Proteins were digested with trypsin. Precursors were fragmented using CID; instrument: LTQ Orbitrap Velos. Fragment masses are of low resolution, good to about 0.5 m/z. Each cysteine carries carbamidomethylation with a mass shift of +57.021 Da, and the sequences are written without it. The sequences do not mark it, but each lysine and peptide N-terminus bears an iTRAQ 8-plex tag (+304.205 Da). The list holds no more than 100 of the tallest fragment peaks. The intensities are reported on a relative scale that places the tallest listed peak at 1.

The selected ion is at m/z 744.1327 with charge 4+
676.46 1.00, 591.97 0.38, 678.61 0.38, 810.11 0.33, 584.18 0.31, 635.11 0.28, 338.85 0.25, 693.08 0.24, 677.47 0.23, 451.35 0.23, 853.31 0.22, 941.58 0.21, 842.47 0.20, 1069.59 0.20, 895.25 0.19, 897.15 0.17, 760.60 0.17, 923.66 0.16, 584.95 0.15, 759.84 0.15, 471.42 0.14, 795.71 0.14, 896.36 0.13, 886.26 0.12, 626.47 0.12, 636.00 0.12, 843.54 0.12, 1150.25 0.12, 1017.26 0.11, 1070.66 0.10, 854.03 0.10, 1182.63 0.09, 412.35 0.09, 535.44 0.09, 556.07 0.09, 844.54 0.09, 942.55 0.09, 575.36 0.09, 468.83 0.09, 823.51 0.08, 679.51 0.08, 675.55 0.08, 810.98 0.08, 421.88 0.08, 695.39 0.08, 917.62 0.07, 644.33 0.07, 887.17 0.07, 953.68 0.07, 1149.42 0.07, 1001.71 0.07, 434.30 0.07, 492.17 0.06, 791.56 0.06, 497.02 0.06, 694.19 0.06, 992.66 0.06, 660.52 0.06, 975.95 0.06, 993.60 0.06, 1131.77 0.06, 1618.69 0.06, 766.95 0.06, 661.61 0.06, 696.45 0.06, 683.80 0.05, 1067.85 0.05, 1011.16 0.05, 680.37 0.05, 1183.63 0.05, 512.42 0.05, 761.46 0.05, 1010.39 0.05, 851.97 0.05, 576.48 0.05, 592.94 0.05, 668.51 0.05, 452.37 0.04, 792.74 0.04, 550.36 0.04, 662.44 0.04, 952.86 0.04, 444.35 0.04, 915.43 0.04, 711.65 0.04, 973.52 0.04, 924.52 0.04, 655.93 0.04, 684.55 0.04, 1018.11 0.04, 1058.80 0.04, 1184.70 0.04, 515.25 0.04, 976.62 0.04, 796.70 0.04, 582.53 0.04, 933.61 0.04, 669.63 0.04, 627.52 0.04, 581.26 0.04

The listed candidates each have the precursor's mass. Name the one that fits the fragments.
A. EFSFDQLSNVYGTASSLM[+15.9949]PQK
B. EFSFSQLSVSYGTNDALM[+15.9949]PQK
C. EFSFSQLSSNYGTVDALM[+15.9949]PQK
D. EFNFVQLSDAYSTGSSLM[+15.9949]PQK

D fits best.

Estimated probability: 99%
Assigned peaks: 451.35 = y1; 676.46 = y3; 338.85 = y3 2+; 823.51 = y4; 412.35 = y4 2+; 468.83 = y5 2+; 512.42 = y6 2+; 556.07 = y7 2+; 584.18 = y8 2+; 635.11 = y9 2+; 678.61 = y10 2+; 759.84 = y11 2+; 795.71 = y12 2+; 1017.26 = y16 2+; 581.26 = b2; 695.39 = b3; 842.47 = b4; 941.58 = b5; 471.42 = b5 2+; 1069.59 = b6; 535.44 = b6 2+; 1182.63 = b7; 591.97 = b7 2+; 693.08 = b9 2+; 810.11 = b11 2+; 895.25 = b13-H2O 2+; 853.31 = b12 2+ or y13 2+; 923.66 = b14-H2O 2+ or b5-H2O; 452.37 = y1 M+1; 677.47 = y3 M+1; 843.54 = b4 M+1; 942.55 = b5 M+1; 1070.66 = b6 M+1; 1183.63 = b7 M+1